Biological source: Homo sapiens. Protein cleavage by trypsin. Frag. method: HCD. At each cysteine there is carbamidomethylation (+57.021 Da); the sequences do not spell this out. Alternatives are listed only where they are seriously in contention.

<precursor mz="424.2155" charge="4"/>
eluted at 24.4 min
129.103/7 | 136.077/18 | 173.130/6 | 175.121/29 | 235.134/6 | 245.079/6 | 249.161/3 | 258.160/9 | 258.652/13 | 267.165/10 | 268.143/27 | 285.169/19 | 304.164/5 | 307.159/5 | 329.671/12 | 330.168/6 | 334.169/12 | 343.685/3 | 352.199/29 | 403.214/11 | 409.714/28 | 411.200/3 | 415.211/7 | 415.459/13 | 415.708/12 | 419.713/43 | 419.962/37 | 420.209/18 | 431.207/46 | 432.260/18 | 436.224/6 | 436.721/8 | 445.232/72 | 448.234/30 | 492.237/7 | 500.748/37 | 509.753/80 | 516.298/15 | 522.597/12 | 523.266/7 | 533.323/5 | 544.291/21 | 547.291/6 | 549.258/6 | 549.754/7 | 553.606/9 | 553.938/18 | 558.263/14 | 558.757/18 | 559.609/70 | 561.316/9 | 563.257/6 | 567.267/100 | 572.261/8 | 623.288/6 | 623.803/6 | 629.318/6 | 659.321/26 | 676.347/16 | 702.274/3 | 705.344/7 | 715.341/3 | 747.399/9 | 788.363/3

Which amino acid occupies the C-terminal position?
Arginine, symbol R.

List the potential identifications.
QRYLDEADRDKER, 0.99

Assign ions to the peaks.
mz,ion
175.121,y1
304.164,y2
432.260,y3
547.291,y4
352.199,y5²⁺
235.134,y5³⁺
409.714,y6²⁺
445.232,y7²⁺
509.753,y8²⁺
567.267,y9²⁺
705.344,y11²⁺
522.597,y12³⁺
285.169,b2
448.234,b3
561.316,b4
676.347,b5
343.685,y5-NH3²⁺
436.224,y7-H2O²⁺
436.721,y7-NH3²⁺
500.748,y8-H2O²⁺
558.263,y9-H2O²⁺
558.757,y9-NH3²⁺
268.143,b2-NH3
431.207,b3-NH3
544.291,b4-NH3
659.321,b5-NH3
329.671,b5-H2O²⁺
788.363,b6-NH3
623.288,b10-NH3²⁺
533.323,a4
419.713,parent-H2O⁴⁺
419.962,parent-NH3⁴⁺
245.079,int DE
136.077,Imm-Y
420.209,parent-NH3⁴⁺ 13C

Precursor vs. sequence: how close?
Computed m/z 424.2118, giving +8.8 ppm error.

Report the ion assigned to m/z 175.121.
mz=175.121; ion=y1; description=the last residue (R), charge 1+